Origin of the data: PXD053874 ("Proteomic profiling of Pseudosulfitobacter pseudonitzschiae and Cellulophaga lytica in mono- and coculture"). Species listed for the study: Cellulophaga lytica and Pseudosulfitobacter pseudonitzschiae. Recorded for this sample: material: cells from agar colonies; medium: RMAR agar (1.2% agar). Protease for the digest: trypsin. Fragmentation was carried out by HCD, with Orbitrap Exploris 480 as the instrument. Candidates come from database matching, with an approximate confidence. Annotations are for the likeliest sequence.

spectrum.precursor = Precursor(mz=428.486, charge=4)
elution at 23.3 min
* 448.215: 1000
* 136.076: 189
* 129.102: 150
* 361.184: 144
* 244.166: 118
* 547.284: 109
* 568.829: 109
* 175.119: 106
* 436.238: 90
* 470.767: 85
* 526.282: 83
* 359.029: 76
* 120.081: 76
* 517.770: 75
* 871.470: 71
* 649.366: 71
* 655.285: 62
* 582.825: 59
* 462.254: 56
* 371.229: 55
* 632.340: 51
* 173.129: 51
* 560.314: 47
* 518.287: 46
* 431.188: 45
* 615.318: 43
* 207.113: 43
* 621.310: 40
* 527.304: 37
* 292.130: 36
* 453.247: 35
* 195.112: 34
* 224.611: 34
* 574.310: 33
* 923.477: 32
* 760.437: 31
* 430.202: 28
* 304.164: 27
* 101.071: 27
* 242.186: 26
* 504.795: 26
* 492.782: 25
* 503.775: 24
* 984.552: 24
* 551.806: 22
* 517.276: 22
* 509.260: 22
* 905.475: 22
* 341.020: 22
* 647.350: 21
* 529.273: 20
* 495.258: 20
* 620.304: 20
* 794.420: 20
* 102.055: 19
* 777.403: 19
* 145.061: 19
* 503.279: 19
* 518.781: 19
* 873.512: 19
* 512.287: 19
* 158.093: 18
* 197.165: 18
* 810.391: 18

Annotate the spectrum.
{"175.119": "y1+", "304.164": "y2+", "361.184": "y3+", "448.215": "y4+", "224.611": "y4++", "547.284": "y5+", "242.186": "b2+", "371.229": "b3+", "632.340": "b5+", "760.437": "b6+", "462.254": "b7++", "526.282": "b8++", "582.825": "b9++", "158.093": "y1-NH3+", "430.202": "y4-H2O+", "431.188": "y4-NH3+", "529.273": "y5-H2O+", "615.318": "b5-NH3+", "453.247": "b7-H2O++", "517.276": "b8-H2O++", "517.770": "b8-NH3++", "574.310": "b9-NH3++", "145.061": "internal SG", "292.130": "internal YQ", "101.071": "Imm-Q", "102.055": "Imm-E", "120.081": "Imm-F", "136.076": "Imm-Y"}

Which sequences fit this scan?
KLEFNKYQLVSGER 99%

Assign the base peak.
m/z 448.215, ion y4+, the last 4 residues (SGER), charge 1+.

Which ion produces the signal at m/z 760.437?
m/z 760.437 is due to b6+, that is, the first 6 residues (KLEFNK), charge 1+.